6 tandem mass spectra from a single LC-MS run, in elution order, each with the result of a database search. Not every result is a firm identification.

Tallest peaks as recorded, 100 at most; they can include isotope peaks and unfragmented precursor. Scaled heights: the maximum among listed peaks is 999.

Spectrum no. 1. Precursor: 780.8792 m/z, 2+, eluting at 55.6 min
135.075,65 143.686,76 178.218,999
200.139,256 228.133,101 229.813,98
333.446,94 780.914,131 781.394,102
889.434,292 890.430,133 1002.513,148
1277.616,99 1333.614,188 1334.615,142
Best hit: NLDDTIDDEK(+114.04)LR
ID confidence: 0.90
Calculated mass: 1559.7427 Da
Cleavages seen: 3 of 11
Identified fragments: 200.14 a2; 228.13 b2; 889.43 y6; 890.43 y6 M+1; 1002.51 y7; 1333.61 y10; 1334.62 y10 M+1

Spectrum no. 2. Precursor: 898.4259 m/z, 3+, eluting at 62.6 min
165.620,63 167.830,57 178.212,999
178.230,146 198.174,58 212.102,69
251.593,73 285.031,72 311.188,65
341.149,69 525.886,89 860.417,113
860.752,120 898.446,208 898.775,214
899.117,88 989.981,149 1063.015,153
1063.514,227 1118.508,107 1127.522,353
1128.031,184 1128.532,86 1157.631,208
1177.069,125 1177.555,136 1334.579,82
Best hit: NPEVEFC(+57.02)GYTTTHPSESK(+114.04)INLR
ID confidence: 0.60
Identified fragments: 212.10 b2; 341.15 b3; 860.42 y21+++; 860.75 y21+++ M+1; 1063.02 y17++; 1063.51 y17++ M+1; 1118.51 y18-H2O++; 1127.52 y18++; 1128.03 y18++ M+1; 1128.53 y18++ M+2; 1157.63 y9; 1177.07 y19++

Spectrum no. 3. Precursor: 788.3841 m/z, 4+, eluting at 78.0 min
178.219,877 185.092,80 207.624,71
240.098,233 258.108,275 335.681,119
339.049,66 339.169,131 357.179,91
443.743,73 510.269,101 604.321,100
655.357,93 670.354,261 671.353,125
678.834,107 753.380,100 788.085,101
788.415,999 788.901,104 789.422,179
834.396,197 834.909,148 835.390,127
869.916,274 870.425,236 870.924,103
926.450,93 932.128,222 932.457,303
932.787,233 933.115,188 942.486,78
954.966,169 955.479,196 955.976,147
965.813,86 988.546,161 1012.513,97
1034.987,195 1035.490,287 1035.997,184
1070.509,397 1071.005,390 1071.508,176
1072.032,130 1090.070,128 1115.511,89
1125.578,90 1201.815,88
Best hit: EQVPSLGSNVAC(+57.02)GLAYTDYHK(+114.04)AAMGLGAR
ID confidence: 0.90
Calculated mass: 3149.5023 Da
Cleavages seen: 11 of 28
Identified fragments: 185.09 int(PS); 240.10 b2-H2O; 258.11 b2; 339.17 b3-H2O; 357.18 b3; 604.32 y6; 834.40 y14++; 869.92 y15++; 870.43 y15++ M+1; 870.92 y15++ M+2; 926.45 y16++; 932.13 y26+++; 932.46 y26+++ M+1; 932.79 y26+++ M+2; 933.12 y26+++ M+3; 954.97 y17++; 988.55 y9; 1034.99 y18++; 1035.49 y18++ M+1; 1036.00 y18++ M+2; 1070.51 y19++; 1071.01 y19++ M+1; 1071.51 y19++ M+2; 1125.58 y10

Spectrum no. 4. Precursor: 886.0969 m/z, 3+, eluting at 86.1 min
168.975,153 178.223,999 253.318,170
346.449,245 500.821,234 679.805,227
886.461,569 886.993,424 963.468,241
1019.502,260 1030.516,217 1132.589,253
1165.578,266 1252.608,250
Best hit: ELM(+15.99)ELVWGTK(+114.04)SSPGLSDTIFC(+57.02)R
ID confidence: 0.60
Identified fragments: 963.47 y16++; 1165.58 y10; 1252.61 y11

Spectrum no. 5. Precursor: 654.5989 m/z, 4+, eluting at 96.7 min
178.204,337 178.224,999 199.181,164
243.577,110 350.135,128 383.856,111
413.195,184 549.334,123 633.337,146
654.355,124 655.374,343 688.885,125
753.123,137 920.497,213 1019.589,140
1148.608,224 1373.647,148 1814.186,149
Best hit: QHFPATPLLDYALEVEK(+114.04)ITTSK
ID confidence: 0.60
Identified fragments: 350.14 int(DYA); 413.20 b3; 549.33 y5; 920.50 y7; 1019.59 y8; 1148.61 y9

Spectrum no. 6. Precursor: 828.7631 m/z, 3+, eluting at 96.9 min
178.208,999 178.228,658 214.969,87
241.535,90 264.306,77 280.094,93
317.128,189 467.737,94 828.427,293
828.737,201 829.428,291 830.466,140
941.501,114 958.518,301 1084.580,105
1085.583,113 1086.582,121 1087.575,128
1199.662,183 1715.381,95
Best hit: GMQLEDLK(+114.04)QQLQQAEEALVAK
ID confidence: 0.90
Calculated mass: 2483.2690 Da
Cleavages seen: 5 of 20
Identified fragments: 317.13 b3; 830.47 y8; 941.50 y9-NH3; 958.52 y9; 1084.58 y18++; 1086.58 y10; 1199.66 y11

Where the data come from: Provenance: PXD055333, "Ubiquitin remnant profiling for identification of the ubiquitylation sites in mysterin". Sample source (organism): Homo sapiens. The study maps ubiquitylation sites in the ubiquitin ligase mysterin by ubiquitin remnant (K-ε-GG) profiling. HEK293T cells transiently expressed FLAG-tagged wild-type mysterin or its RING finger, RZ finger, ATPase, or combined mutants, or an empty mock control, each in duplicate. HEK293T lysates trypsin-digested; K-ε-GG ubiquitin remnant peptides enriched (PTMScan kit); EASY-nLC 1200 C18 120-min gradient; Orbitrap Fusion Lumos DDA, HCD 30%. Experimental condition: strain: HEK293T; material: cells; genotype: mysterin RING finger mutant (H4014N) overexpression; extract: K-ε-GG ubiquitin remnant peptide enrichment. The digest was prepared with trypsin. Data were collected with HCD fragmentation on Orbitrap Fusion Lumos.